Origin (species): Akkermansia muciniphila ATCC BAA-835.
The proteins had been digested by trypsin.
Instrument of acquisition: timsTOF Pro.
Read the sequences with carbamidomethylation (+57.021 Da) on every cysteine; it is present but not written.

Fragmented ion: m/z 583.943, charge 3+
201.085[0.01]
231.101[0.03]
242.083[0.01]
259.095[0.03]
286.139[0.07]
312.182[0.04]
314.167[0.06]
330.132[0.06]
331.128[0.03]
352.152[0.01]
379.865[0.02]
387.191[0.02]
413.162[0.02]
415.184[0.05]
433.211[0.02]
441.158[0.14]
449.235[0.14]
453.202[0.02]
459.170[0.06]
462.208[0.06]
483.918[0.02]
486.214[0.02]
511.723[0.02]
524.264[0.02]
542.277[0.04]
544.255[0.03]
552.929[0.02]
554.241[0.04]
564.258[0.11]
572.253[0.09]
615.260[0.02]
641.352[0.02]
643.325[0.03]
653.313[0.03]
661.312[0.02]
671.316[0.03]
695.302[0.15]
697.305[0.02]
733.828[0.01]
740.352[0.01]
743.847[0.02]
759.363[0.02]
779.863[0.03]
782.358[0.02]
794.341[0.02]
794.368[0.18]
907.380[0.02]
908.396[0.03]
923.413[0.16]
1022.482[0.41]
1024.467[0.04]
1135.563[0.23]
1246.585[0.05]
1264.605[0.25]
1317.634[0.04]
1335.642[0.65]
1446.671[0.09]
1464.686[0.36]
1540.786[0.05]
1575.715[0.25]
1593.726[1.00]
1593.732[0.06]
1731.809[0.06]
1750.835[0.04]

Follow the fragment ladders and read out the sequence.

With m/z 583.943 and charge 3+, the precursor has a neutral mass of 1748.807 Da.

The y-ion series, read from the C-terminus, with a start of 19.018 (water plus a proton):
y? 449.235: +430.217 = a stretch that the mass alone does not identify
y? 564.258: +115.023 = D
y? 695.302: +131.044 = M
y? 794.368: +99.066 = V
y? 923.413: +129.045 = E
y? 1022.482: +99.069 = V
y? 1135.563: +113.081 = L/I
y? 1264.605: +129.042 = E
y? 1335.642: +71.037 = A
y? 1464.686: +129.044 = E
y? 1593.732: +129.046 = E
The gap from the last y ion to the whole peptide (MH+) is 156.08, which corresponds to a gap that may be R, or G + V (this step gives no order)

b ladder, read from the N-terminal end, beginning with a proton (1.007):
b? 286.139: +285.132 = a gap that may be E + R, or V + W (this step gives no order)
b? 415.184: +129.045 = E
b? 486.214: +71.030 = A
b? 615.260: +129.046 = E
b? 1575.715: +960.455 = a stretch that the mass alone does not identify
From the last b ion to the whole peptide (MH+ - H2O): 156.09 = R

The complement of y 449.235 lies 274.13 from b 1575.715: a mass that would fit H + H

Together the steps give <156.08>EEAELVEVMD<274.13>R, with each open stretch written as its mass. I and L are not distinguished.

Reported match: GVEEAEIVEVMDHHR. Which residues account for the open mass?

Gap 156.08 -> GV (156.090)
Gap 274.13 -> HH (274.118)
Calculated mass 1748.815 Da; observed 1748.807 Da.

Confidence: 99%
Peak identities:
1335.64,y11
1022.48,y8
1464.69,y12
1575.72,b14
1264.61,y10
1135.56,y9
794.37,y6
923.41,y7
695.30,y5
449.24,y3
564.26,y4
1446.67,y12-H2O
286.14,b3
459.17,internal-EEAE
462.21,y7²⁺
1593.73,y13
415.18,b4
1246.59,y10-H2O
1317.63,y11-H2O
486.21,b5
453.20,y7-H2O²⁺
615.26,b6
201.09,internal-EA